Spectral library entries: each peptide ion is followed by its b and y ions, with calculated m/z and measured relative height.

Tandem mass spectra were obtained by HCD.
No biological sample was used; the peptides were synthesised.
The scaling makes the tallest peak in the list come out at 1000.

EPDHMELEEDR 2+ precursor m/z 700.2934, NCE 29
175.119  579 <y1>
290.146  447 <y2>
419.188  260 <y3>
529.732  742 <y8²⁺>
548.231  189 <y4>
587.246  276 <y9²⁺>
635.772  514 <y10²⁺>
661.315  278 <y5>
790.358  787 <y6>
921.398  1000 <y7>
1058.457  90 <y8>
1173.484  93 <y9>

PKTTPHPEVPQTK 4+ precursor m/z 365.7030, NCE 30
147.113  201 <y1>
226.155  299 <b2>
237.140  398 <y4²⁺>
248.160  372 <y2>
296.824  40 <b8³⁺>
327.203  34 <b3>
331.685  320 <b6²⁺>
376.219  103 <y3>
380.211  100 <b7²⁺>
399.721  26 <y7²⁺>
428.250  42 <b4>
444.732  1000 <b8²⁺>
473.272  609 <y4>
494.267  274 <b9²⁺>
525.303  12 <b5>
572.340  14 <y5>
662.362  297 <b6>
798.436  17 <y7>
888.457  29 <b8>
987.526  17 <b9>

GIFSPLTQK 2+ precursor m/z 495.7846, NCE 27
147.113  38 <y1>
171.113  336 <b2>
275.171  49 <y2>
293.682  334 <y5²⁺>
318.181  142 <b3>
337.198  26 <y6²⁺>
376.219  122 <y3>
405.213  74 <b4>
410.732  241 <y7²⁺>
467.274  6 <y8²⁺>
489.303  36 <y4>
502.266  7 <b5>
586.356  906 <y5>
615.350  8 <b6>
673.388  625 <y6>
716.398  4 <b7>
820.456  1000 <y7>
844.456  2 <b8>

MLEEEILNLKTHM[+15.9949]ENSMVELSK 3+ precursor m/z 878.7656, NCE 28
147.113  198 <y1>
234.145  242 <y2>
245.132  1000 <b2>
374.174  486 <b3>
476.271  177 <y4>
503.217  244 <b4>
632.260  184 <b5>
745.344  289 <b6>
775.371  304 <y13²⁺>
858.428  487 <b7>
888.935  343 <y15²⁺>
945.477  636 <y16²⁺>
1066.540  290 <y18²⁺>
1131.061  398 <y19²⁺>
1195.583  304 <y20²⁺>

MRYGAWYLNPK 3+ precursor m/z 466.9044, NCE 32
147.113  141 <y1>
236.150  13 <y4²⁺>
244.166  1000 <y2>
254.620  15 <b4²⁺>
288.149  83 <b2>
290.139  13 <b5²⁺>
317.682  42 <y5²⁺>
358.208  354 <y3>
383.179  68 <b6²⁺>
410.721  17 <y6²⁺>
446.240  12 <y7²⁺>
451.212  28 <b3>
464.710  11 <b7²⁺>
471.293  569 <y4>
508.234  229 <b4>
578.274  27 <b9²⁺>
579.271  880 <b5>
634.356  700 <y5>
765.350  327 <b6>
820.435  72 <y6>
928.413  41 <b7>

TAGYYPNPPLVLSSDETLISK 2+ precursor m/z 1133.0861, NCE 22
147.113  13 <y1>
230.114  21 <b3>
234.145  115 <y2>
347.229  64 <y3>
393.177  186 <b4>
460.313  26 <y4>
556.240  546 <b5>
561.361  24 <y5>
653.293  43 <b6>
690.403  20 <y6>
749.922  260 <y14²⁺>
767.336  376 <b7>
805.430  13 <y7>
806.943  8 <y15²⁺>
855.470  1000 <y16²⁺>
864.389  38 <b8>
892.462  25 <y8>
937.001  344 <y17²⁺>
979.494  95 <y9>
1018.533  19 <y18²⁺>
1047.044  59 <y19²⁺>
1074.526  40 <b10>
1082.562  12 <y20²⁺>
1092.578  121 <y10>
1173.594  61 <b11>
1191.647  49 <y11>
1286.678  40 <b12>
1373.710  10 <b13>
1401.784  62 <y13>
1498.836  427 <y14>
1612.879  31 <y15>
1709.932  398 <y16>
1872.995  10 <y17>